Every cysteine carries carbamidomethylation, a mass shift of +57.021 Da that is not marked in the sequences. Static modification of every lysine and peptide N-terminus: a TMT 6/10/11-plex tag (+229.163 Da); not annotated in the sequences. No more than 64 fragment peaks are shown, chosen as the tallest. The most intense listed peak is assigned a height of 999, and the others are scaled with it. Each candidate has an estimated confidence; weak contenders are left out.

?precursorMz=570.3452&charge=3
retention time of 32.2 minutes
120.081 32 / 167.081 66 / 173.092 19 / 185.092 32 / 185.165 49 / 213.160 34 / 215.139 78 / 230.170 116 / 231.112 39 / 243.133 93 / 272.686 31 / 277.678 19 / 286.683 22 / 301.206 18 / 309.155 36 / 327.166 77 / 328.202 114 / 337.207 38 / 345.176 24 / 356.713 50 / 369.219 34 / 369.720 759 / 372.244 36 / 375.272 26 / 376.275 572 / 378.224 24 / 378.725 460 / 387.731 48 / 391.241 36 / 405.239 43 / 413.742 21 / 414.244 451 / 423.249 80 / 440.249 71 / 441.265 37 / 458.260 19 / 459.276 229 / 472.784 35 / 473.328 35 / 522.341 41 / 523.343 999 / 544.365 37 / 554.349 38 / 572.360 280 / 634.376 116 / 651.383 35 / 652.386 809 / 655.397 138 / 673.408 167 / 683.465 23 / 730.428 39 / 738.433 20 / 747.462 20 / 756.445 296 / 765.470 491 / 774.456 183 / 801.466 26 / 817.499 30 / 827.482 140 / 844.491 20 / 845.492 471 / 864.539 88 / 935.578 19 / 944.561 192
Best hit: AASITTAVLEFK (confidence 99%)
Modified residues: only the fixed ones
Molecular formula: C73[13C]8H135N15[15N]2O22
Theoretical neutral mass: 1708.0177 Da
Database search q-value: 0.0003
Protein: Carnitine O-acetyltransferase, mitochondrial (CTHT_0034140, G0S646)
Location: 136-147
Measured neutral mass: 1708.014 Da
Stretches of unproven order: none
Fragment matches: Imm-F at 120.081; TA internal at 173.092; VL-CO internal at 185.165; VL internal at 213.160; IT internal at 215.139; whole tag at 230.170; LE internal at 243.133; b1 at 301.206; b2 at 372.244; y1 at 376.275; b3-H2O at 441.265; b3 at 459.276; y2 at 523.343; a4 at 544.365; b4-H2O at 554.349; b4 at 572.360; y3-H2O at 634.376; y3 at 652.386; b5-H2O at 655.397; b5 at 673.408; y4-H2O at 747.462; b6-H2O at 756.445; y4 at 765.470; b6 at 774.456; a7 at 817.499; b7-H2O at 827.482; b7 at 845.492; y5 at 864.539; y6 at 935.578; b8 at 944.561

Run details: The sample was sourced from Thermochaetoides thermophila. Experimental condition: strain: CGMCC 3.17990; material: mycelium; medium: CCM medium; time: 3 days growth; temperature: 30, 50 and 55 °C mixed in one TMT set; fraction: 17. The proteins had been digested by trypsin. Fragment spectra were generated by HCD and measured on Q Exactive Plus.